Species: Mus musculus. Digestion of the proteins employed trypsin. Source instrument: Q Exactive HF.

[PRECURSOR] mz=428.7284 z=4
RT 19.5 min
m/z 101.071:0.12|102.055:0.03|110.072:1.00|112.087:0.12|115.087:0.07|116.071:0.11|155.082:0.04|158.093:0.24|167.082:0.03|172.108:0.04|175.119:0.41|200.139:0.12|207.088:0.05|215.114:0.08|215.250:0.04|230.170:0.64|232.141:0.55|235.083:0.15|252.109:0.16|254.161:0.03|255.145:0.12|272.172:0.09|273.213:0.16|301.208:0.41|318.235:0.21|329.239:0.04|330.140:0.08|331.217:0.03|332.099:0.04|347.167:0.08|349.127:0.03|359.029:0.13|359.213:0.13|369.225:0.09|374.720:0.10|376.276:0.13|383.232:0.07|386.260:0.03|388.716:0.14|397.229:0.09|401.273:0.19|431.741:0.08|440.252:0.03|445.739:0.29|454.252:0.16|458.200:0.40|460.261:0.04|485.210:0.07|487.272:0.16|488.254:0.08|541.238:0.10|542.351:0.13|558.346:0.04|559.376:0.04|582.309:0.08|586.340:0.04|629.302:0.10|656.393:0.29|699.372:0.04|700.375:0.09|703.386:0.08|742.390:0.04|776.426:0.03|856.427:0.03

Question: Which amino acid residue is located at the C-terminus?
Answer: Arginine, written R.

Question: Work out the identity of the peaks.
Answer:
y1 175.119
y2 232.141
b1 301.208
b3 542.351
b4 656.393
b5^2 397.229
b6^2 454.252
y1-NH3 158.093
y2-NH3 215.114
b5-NH3 776.426
b5-NH3^2 388.716
b6-NH3^2 445.739
a1 273.213
a2 401.273
internal-NH 252.109
imm(Q) 101.071
imm(H) 110.072
imm(R-NH3) 112.087
whole tag 230.170

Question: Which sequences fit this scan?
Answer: [TMT6plex]-AQINHNIAM[Oxidation]QNGR (prob. 99%)

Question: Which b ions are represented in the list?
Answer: b1, b3, b4, b5 and b6.

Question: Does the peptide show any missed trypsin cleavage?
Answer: Missed sites: 0.